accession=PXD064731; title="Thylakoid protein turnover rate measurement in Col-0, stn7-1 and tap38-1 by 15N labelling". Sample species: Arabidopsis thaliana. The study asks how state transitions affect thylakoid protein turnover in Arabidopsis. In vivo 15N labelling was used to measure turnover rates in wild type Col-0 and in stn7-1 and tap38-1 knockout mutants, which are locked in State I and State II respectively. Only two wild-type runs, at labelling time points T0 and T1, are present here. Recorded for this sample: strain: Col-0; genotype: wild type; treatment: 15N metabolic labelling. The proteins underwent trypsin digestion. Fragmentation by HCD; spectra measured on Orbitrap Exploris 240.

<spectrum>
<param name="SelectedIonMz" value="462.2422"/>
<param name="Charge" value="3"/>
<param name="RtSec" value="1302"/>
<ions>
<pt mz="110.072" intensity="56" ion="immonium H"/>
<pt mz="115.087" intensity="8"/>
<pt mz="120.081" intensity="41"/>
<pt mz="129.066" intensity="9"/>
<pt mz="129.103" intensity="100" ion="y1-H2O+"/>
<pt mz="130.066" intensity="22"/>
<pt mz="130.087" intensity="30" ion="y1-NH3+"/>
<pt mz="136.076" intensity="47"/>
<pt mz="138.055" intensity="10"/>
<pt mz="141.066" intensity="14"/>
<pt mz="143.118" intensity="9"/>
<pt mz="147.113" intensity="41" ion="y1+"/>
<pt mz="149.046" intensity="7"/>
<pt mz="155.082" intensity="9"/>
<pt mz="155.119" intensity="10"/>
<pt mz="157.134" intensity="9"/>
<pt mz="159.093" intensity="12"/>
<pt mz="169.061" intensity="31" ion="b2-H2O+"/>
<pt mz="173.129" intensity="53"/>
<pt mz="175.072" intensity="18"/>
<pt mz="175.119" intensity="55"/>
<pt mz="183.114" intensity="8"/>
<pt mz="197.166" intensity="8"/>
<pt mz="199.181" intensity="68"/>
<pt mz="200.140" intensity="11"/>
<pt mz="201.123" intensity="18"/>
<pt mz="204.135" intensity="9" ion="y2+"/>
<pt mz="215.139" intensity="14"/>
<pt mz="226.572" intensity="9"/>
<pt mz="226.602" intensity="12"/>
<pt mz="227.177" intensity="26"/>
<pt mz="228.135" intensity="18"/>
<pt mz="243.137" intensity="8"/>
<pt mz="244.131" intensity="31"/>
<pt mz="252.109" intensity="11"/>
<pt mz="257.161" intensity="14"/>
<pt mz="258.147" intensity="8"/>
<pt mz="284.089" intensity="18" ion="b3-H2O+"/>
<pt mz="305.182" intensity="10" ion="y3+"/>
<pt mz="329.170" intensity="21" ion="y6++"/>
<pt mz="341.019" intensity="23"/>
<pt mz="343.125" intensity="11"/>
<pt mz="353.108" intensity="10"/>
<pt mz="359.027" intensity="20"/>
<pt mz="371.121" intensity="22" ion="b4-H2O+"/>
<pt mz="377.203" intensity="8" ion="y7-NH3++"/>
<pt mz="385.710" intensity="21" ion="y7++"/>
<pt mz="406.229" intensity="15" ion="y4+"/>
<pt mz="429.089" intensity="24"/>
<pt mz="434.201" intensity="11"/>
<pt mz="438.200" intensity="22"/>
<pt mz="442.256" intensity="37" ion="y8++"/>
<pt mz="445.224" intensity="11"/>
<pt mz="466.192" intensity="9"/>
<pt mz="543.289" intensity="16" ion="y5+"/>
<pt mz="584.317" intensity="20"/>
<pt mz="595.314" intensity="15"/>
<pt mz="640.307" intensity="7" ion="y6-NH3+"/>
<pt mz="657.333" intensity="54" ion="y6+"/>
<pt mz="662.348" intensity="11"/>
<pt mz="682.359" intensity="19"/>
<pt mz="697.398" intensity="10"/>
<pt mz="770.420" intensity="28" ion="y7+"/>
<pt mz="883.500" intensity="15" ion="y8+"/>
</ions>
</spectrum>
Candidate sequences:
1. EGDSILINHTTGK (99%)
Molecular formula: C58H97N17O22; Matched intensity: 40%; Cleavages seen: 8 of 12; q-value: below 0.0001; Order not shown by the fragments: E1-I5